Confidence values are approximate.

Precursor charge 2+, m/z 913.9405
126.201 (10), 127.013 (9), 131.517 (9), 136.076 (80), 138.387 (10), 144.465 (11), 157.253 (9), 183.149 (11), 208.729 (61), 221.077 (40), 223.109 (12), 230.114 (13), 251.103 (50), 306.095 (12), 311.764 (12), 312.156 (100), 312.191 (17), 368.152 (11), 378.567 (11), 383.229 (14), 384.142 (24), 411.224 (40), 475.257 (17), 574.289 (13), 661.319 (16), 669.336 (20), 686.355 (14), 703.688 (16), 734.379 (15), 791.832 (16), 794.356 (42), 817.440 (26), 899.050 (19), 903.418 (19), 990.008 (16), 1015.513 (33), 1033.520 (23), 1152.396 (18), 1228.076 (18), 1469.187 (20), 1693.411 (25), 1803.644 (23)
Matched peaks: immonium Y (136.076) | y2 (221.077) | b2 (230.114) | int PVD (312.156) | int TPI (312.191) | y3 (384.142) | int PVDV (411.224) | int PITY (475.257) | int PVDVY (574.289) | int PVDVYS (661.319) | b6-18 (686.355) | y7 (794.356) | b7 (817.440) | b9-18 (1015.513) | b9 (1033.520)
Top hit: QTPITYLSEPVDVYSD 0.90
Elemental formula: C82H123N17O30
Bonds covered: 5 of 15
Protein match: Transcription elongation factor 1 homolog (ELOF1, P60002)
Protein positions: 58-73
Stretches of unproven order: Q1-T2, P3-L7, S8-E9, P10-V13, S15-D16

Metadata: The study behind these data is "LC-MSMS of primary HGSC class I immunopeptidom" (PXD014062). The sample was prepared from Homo sapiens. Survey of the MHC class I immunopeptidome of primary high-grade serous ovarian cancer tumors to find tumor-specific antigens, including those from non-exonic and aberrantly expressed sequences. Each tumor was analysed separately, with some tumors injected twice; there are no treatment or control groups. Prep note: protease digestion skipped. The data come from Q Exactive HF.